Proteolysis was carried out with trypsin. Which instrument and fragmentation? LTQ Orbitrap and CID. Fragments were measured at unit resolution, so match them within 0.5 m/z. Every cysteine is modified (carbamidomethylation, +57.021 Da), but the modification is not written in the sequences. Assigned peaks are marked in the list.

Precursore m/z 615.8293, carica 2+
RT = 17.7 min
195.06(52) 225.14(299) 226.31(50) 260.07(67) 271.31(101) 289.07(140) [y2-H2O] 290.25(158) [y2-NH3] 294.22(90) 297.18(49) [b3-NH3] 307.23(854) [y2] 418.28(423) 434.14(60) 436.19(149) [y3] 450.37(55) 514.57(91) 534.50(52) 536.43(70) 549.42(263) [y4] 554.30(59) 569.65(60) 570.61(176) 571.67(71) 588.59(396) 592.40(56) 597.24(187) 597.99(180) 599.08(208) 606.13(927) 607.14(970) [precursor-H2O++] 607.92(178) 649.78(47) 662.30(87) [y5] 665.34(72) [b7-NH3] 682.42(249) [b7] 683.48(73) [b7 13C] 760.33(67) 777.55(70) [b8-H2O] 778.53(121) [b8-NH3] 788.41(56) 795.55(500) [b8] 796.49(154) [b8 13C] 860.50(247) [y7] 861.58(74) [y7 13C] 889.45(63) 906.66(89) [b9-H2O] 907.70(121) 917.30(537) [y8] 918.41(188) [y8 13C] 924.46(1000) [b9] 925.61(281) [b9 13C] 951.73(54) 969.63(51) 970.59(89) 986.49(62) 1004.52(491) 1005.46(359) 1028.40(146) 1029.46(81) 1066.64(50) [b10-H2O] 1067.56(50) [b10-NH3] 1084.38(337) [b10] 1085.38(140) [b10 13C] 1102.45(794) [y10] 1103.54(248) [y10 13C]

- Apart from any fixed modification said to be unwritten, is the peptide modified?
  No, nothing to report.

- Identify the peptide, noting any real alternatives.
  KGQGPTLIECK
ID confidence: very strong
Alternative assignments: none found

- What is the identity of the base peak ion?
  The signal at m/z 924.46 corresponds to b9, namely the first 9 residues (KGQGPTLIE), charge 1+.

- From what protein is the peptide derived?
  Acetoin:2,6-dichlorophenolindophenol oxidoreductase subunit alpha (acoA_2, A0A1F2PKN0, Acetobacterium wieringae), residues 226 to 236; number of other genes with the same peptide: 1.

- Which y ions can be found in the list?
  y2, y3, y4, y5, y7, y8 and y10.